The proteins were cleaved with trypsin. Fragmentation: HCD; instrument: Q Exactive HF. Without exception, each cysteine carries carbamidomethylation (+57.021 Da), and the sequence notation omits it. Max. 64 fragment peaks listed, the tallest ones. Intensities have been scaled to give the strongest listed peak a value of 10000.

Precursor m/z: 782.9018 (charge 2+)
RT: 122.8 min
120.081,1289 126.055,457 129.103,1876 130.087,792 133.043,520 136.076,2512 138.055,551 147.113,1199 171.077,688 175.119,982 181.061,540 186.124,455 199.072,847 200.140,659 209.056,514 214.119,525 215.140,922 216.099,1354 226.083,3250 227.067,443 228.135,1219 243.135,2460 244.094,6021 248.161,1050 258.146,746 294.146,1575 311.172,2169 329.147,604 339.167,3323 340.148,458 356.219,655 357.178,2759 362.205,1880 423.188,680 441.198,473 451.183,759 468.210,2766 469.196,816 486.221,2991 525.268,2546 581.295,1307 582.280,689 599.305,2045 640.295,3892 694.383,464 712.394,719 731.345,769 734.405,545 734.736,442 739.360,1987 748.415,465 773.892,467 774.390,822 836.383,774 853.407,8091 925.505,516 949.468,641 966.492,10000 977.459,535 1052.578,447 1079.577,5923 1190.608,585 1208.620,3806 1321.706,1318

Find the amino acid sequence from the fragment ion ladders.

The precursor at m/z 782.9018, charge 2+, has a neutral mass of 1563.789 Da.

Here is the y series, read from the C-terminus and starting from water plus a proton (19.018):
y1 147.113: +128.095 = K
y2 248.161: +101.048 = T
y3 362.205: +114.044 = N
y4 525.268: +163.063 = Y
y5 640.295: +115.027 = D
y6 739.360: +99.065 = V
y7 853.407: +114.047 = N
y8 966.492: +113.085 = L/I
y9 1079.577: +113.085 = L/I
y10 1208.620: +129.043 = E
y11 1321.706: +113.086 = L/I
From the final y ion to the full peptide (MH+): 243.09 = possibly D + Q, or E + N, or G + W

The b-ion series, read from the N-terminus, with a start of 1.007 (one proton):
b2 244.094: +243.087 = possibly D + Q, or E + N, or G + W
b3 357.178: +113.084 = L/I
b4 486.221: +129.043 = E
b5 599.305: +113.084 = L/I
b6 712.394: +113.089 = L/I
b8 925.505: +213.111 = possibly G + R, or N + V

Partial sequence: (243.087 Da)LELLNVDYNTK. Each L may be isoleucine.

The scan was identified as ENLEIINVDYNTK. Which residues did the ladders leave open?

Gap 243.087 -> EN (243.086)
The whole peptide comes to 1563.778 Da, against 1563.789 measured.

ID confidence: confident, 99%
Fragment matches: 129.103 y1-H2O | 130.087 y1-NH3 | 136.076 Imm-Y | 147.113 y1 | 186.124 int. NV-CO | 200.140 int. NL-CO | 214.119 int. NV | 215.140 int. LE-CO | 216.099 a2 | 226.083 b2-H2O | 227.067 b2-NH3 | 228.135 int. NL | 243.135 int. LE | 244.094 b2 | 248.161 y2 | 329.147 int. NVD | 339.167 b3-H2O | 340.148 b3-NH3 | 356.219 int. LEI | 357.178 b3 | 362.205 y3 | 468.210 b4-H2O | 469.196 b4-NH3 | 486.221 b4 | 525.268 y4 | 581.295 b5-H2O | 582.280 b5-NH3 | 599.305 b5 | 640.295 y5 | 694.383 b6-H2O | 712.394 b6 | 739.360 y6 | 773.892 precursor-H2O 2+ | 774.390 precursor-NH3 2+ | 836.383 y7-NH3 | 853.407 y7 | 925.505 b8 | 949.468 y8-NH3 | 966.492 y8 | 1079.577 y9 | 1190.608 y10-H2O | 1208.620 y10 | 1321.706 y11